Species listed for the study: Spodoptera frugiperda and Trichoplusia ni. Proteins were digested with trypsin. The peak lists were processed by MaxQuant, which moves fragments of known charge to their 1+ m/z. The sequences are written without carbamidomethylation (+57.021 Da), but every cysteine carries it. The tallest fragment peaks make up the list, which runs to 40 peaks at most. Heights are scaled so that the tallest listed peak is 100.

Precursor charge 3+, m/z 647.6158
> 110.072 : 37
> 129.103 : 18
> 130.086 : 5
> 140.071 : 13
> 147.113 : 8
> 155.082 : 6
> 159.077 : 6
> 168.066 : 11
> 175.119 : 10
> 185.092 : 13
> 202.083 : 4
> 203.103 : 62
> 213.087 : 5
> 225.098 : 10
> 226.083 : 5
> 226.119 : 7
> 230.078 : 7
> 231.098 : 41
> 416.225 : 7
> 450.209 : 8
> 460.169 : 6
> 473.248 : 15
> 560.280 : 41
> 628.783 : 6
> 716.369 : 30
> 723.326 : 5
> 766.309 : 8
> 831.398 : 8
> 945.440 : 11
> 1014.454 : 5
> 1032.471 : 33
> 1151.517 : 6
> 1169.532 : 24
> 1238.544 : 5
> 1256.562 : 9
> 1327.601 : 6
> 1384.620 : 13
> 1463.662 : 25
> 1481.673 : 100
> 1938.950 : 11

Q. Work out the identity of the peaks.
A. 110.072: H immonium | 155.082: int. PG | 159.077: int. AS | 175.119: y1 | 185.092: int. PS | 202.083: int. SN | 203.103: a2 | 213.087: b2-H2O | 225.098: int. SH | 226.119: int. PGA | 230.078: int. ND | 231.098: b2 | 416.225: y4 | 450.209: int. PGASH | 460.169: b4 | 473.248: y5 | 560.280: y6 | 628.783: y13++ | 716.369: y8 | 831.398: y9 | 945.440: y10 | 1014.454: y11-H2O | 1032.471: y11 | 1151.517: y12-H2O | 1169.532: y12 | 1238.544: y13-H2O | 1256.562: y13 | 1327.601: y14 | 1384.620: y15 | 1463.662: y16-H2O | 1481.673: y16

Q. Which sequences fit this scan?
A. TENDPGASHSNDGVSGPSGR
Reliability: near certain

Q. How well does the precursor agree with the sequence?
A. Since the calculated m/z is 647.6158, the error works out to 0.0 ppm.